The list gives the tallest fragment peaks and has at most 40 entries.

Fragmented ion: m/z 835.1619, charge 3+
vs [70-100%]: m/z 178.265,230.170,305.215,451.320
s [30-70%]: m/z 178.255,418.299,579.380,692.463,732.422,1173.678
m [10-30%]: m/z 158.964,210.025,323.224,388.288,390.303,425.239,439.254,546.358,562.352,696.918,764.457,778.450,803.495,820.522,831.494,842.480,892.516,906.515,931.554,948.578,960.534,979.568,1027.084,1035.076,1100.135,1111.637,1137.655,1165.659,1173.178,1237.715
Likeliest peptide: (tmtpro)-LQGEVEK(tmtpro)YQQLQK(tmtpro) (99%)
Monoisotopic mass: 2502.4628 Da | Error: +0.4 ppm | Cleavages seen: 11 of 12 | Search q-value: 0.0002 | Source protein: Prefoldin subunit 6 (Pfdn6, Q03958) | Protein positions: 9-21
Marked peaks:
451.320	y1
305.215	intact tag
418.299	b1
692.463	y3
732.422	b4
579.380	y2
546.358	b2
842.480	b9^2
390.303	a1
906.515	b10^2
820.522	y4
960.534	b6
948.578	y5
803.495	y4-17
1111.637	y6
696.918	b7^2
1027.084	b12^2
562.352	y2-17
979.568	y11^2
778.450	b8^2
931.554	y5-17
831.494	b5
1035.076	y12-17^2

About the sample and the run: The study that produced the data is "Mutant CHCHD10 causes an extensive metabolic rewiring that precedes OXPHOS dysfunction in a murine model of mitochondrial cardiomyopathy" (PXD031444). Taxonomy: Mus musculus. Recorded for this sample: material: heart. Cleaved with trypsin. Fragmentation by HCD; spectra measured on Orbitrap Fusion Lumos.